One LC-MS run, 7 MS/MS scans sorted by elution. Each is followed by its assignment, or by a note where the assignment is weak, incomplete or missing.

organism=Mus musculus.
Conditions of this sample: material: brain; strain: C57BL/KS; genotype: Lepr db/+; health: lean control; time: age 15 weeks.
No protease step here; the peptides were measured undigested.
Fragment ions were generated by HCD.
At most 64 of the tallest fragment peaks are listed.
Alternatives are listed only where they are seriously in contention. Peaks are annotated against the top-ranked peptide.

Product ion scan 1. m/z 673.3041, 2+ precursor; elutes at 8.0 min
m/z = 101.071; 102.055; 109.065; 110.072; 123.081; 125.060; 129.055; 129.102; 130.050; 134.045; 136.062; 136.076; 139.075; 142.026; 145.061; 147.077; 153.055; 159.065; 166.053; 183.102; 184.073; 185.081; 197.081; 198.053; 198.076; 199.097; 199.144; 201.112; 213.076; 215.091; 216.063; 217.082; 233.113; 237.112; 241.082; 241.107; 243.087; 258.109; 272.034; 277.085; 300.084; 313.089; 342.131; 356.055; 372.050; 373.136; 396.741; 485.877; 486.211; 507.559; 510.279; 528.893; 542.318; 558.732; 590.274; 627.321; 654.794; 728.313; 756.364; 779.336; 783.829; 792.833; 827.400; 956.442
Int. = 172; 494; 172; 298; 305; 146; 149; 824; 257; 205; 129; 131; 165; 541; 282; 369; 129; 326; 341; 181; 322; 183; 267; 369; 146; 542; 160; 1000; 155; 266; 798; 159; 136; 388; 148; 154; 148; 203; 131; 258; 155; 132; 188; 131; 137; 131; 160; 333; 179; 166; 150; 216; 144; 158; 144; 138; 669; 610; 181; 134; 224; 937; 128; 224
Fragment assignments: E immonium (102.055) | y1 (147.077) | y1-NH3 (130.050) | b9 (956.442) | y2-NH3 (258.109) | b7 (756.364) | Q immonium (101.071) | b6 (627.321) | y3-NH3 (373.136) | b8 (827.400)
Proposed sequence: ARAEAQEAEDQQ - 0.85
Monoisotopic mass: 1344.5906 Da; Order taken from the database: A1-Q6, D10-Q11

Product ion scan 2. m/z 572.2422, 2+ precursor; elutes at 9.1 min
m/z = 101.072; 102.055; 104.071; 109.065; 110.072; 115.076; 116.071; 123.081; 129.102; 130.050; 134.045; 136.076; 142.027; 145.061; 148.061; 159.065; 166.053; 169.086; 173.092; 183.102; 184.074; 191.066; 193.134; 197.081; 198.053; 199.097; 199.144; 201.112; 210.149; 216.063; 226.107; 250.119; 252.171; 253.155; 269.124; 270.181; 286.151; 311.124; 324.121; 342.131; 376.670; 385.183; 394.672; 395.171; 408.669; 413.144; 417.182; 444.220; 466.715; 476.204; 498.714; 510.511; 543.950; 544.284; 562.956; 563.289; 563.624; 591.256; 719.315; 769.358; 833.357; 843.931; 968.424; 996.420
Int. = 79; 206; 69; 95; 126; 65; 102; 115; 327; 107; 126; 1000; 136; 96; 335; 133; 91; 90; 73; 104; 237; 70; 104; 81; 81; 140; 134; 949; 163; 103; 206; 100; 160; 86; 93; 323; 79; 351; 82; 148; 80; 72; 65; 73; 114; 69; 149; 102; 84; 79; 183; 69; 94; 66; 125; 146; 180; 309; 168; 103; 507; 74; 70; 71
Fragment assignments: Y immonium (136.076) | b7 (833.357) | y2 (311.124) | y1 (148.061) | b5 (591.256) | a1 (102.055) | b8++ (498.714) | b6 (719.315) | b7++ (417.182) | b7-NH3++ (408.669) | y1-H2O (130.050) | b7-CH4SO (769.358) | b4 (444.220) | b2-NH3 (269.124) | Q immonium (101.072) | b2 (286.151) | b8 (996.420) | a8 (968.424)
Proposed sequence: ERSAM(ox)QNYE - 0.95
Monoisotopic mass: 1142.4662 Da; Order taken from the database: E1-R2, S3-A4

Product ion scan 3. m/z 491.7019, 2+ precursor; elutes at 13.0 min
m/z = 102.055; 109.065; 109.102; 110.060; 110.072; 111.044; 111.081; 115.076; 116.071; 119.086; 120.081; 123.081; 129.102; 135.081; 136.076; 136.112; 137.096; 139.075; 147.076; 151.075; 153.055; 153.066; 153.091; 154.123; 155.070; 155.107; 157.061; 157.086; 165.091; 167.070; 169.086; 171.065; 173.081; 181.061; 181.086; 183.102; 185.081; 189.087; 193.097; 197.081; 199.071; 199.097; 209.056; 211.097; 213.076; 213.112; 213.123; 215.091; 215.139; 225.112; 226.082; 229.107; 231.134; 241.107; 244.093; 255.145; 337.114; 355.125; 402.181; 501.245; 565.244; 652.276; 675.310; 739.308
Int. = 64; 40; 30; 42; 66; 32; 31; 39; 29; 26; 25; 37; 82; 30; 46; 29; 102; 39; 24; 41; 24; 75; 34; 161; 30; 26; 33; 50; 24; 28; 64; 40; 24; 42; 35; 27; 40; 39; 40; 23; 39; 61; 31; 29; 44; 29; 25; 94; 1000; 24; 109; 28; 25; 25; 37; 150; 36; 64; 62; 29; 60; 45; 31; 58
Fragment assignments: y2 (255.145) | b2-H2O (226.082) | H immonium (110.072) | a1 (102.055) | y3 (402.181) | y4 (565.244) | y6 (739.308) | Y immonium (136.076) | y5 (652.276) | b2 (244.093) | y6-CH4SO (675.310) | y4-CH4SO (501.245)
Proposed sequence: ENSSYM(ox)HV - 0.98
Monoisotopic mass: 981.3862 Da; Order taken from the database: E1-N2, H7-V8

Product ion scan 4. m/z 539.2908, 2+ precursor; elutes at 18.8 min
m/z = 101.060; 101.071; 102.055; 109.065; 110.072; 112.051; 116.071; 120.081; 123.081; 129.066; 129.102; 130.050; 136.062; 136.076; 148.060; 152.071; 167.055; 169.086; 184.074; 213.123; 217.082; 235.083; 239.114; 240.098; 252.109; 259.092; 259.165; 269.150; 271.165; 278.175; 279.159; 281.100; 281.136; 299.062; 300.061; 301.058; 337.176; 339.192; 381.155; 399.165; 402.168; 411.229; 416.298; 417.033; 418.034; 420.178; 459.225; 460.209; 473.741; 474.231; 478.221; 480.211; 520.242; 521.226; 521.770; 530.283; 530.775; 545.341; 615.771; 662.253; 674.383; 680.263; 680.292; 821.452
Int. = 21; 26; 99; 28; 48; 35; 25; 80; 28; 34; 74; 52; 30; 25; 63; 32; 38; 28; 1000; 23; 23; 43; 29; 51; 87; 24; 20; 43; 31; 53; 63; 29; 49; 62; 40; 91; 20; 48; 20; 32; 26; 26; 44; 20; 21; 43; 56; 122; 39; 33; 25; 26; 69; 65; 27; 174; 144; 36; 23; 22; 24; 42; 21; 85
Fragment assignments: prec-H2O++ (530.283) | prec-NH3++ (530.775) | E immonium (102.055) | y6 (821.452) | F immonium (120.081) | b2-NH3 (240.098) | y3 (416.298) | b7++ (473.741) | y4 (545.341) | b2-H2O (239.114) | a1 (101.071) | y6++ (411.229) | y5 (674.383)
Proposed sequence: QQFEEKRL - 0.95
Monoisotopic mass: 1076.5615 Da; Order taken from the database: K6-R7

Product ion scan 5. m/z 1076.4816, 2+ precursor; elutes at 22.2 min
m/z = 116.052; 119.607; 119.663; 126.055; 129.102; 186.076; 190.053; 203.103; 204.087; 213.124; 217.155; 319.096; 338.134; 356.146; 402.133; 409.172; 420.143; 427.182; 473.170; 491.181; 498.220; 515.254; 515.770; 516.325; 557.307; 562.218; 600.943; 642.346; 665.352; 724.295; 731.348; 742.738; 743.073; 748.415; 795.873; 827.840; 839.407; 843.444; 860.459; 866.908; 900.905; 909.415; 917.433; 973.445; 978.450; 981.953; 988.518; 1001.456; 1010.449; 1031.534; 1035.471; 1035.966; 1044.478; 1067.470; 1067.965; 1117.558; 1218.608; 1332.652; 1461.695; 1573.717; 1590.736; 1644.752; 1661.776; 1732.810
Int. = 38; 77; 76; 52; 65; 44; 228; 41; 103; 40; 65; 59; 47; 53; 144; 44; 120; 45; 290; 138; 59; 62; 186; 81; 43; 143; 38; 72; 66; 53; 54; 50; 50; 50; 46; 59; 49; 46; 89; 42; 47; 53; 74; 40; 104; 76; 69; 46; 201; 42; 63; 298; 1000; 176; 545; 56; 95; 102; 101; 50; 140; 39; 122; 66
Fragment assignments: none
Proposed sequence: no confident match

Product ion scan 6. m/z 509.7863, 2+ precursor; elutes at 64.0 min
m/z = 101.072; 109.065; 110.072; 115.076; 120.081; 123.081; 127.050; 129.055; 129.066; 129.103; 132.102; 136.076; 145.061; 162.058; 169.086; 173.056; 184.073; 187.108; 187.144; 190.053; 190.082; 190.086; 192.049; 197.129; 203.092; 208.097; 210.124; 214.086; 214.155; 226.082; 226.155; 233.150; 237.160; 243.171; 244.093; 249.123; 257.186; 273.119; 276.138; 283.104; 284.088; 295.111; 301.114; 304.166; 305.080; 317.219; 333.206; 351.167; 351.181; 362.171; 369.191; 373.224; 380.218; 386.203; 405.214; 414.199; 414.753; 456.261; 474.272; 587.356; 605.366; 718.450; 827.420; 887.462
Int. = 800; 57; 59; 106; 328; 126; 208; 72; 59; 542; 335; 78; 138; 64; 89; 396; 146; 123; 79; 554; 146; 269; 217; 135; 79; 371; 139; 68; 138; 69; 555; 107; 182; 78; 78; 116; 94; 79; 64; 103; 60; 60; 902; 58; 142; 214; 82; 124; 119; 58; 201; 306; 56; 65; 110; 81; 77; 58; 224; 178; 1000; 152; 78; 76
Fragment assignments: y5 (605.366) | b3 (301.114) | Q immonium (101.072) | b2 (173.056) | y1 (132.102) | F immonium (120.081) | internal PKF (373.224) | internal PKFT (474.272) | y5-H2O (587.356) | y6 (718.450) | a2 (145.061) | y2 (233.150) | b3-H2O (283.104) | b4 (414.199) | a3 (273.119) | y7-H2O++ (414.753) | b8 (887.462) | a4 (386.203) | b3-NH3 (284.088) | y3 (380.218)
Proposed sequence: GDQIPKFTI - 0.95
Monoisotopic mass: 1017.5495 Da; Order taken from the database: G1-D2, P5-K6

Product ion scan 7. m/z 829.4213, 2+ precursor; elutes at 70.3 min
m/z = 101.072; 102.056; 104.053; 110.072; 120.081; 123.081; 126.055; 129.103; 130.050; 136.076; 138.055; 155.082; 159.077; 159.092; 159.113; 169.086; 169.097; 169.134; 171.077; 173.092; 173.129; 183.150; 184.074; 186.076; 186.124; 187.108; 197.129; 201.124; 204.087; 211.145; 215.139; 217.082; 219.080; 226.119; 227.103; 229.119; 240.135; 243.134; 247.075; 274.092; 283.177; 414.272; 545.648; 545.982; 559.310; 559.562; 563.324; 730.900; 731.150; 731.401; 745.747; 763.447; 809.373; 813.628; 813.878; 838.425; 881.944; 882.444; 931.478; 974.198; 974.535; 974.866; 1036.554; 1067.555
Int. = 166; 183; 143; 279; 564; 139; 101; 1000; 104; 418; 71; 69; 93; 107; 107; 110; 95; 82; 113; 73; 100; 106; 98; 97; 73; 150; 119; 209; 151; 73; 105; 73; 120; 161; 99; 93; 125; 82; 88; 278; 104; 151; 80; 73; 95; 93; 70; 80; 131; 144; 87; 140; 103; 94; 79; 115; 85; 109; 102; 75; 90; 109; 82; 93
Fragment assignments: none
Proposed sequence: no reliable match